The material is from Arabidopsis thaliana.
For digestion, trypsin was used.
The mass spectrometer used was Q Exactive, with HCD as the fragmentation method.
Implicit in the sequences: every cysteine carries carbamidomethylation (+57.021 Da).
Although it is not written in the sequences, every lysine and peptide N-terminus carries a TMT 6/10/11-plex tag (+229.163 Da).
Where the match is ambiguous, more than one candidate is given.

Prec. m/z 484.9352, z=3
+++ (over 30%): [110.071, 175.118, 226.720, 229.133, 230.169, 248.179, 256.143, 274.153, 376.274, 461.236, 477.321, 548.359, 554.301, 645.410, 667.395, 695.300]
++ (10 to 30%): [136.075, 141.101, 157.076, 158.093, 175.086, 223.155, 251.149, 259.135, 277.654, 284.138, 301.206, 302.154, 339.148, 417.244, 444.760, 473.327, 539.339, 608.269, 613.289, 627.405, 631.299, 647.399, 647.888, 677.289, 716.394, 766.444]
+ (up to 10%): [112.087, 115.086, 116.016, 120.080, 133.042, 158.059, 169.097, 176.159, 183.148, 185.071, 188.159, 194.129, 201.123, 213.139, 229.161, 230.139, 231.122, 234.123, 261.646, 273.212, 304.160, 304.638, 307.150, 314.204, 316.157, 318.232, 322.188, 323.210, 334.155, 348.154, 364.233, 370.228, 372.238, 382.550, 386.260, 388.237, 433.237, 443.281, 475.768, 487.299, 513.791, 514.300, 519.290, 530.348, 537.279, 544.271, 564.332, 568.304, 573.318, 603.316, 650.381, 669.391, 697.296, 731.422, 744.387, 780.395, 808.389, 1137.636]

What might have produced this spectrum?
ACM[+15.9949]SLPATK (99%)

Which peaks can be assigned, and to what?
y1 +K at 376.274, y2 +T at 477.321, y3 +A at 548.359, y4 +P at 645.410, y4(2+) at 323.210, b1 +A at 301.206, b2 +C at 461.236, b3 +M[+15.9949] at 608.269, b4 +S at 695.300, b5 +L at 808.389, y3-H2O at 530.348, y4-H2O at 627.405, y4-H2O(2+) at 314.204, b3-CH4SO at 544.271, b4-CH4SO at 631.299, b4-H2O at 677.289, b5-CH4SO at 744.387, a1 at 273.212, a2 at 433.237, a5 at 780.395, internal M[+15.9949]SL at 348.154, immonium C(cam) at 133.042, intact tag at 230.169